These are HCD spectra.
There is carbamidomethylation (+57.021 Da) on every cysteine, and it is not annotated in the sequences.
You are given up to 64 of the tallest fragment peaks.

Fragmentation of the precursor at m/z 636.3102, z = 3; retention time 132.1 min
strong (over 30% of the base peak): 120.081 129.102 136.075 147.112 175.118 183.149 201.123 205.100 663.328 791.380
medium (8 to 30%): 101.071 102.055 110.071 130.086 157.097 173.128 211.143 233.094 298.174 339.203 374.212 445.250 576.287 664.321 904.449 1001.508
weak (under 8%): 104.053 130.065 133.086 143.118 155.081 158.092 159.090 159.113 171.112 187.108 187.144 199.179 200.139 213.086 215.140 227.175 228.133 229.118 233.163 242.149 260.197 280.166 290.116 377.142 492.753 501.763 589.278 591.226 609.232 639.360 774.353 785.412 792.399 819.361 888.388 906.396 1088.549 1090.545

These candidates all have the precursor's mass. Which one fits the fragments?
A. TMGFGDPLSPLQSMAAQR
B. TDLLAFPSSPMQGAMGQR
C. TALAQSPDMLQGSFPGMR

The answer is TMGFGDPLSPLQSMAAQR, option A.

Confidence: almost certain, 99%
Ion assignments: 101.071 is Q immonium | 104.053 is M immonium | 120.081 is F immonium | 158.092 is y1-NH3 | 173.128 is internal LS-CO | 175.118 is y1 | 183.149 is internal PL-CO | 201.123 is internal LS | 205.100 is a2 | 211.143 is internal PL | 213.086 is internal DP | 233.094 is b2 | 242.149 is internal LQ | 280.166 is internal PLS-H2O | 290.116 is b3 | 298.174 is internal PLS | 339.203 is internal PLQ | 374.212 is y3 | 377.142 is internal GFGD | 445.250 is y4 | 492.753 is y9-NH3 2+ | 576.287 is y5 | 591.226 is b6-H2O | 609.232 is b6 | 663.328 is y6 | 774.353 is y7-NH3 | 791.380 is y7 | 819.361 is b8 | 888.388 is b9-H2O | 906.396 is b9 | 1001.508 is y9 | 1088.549 is y10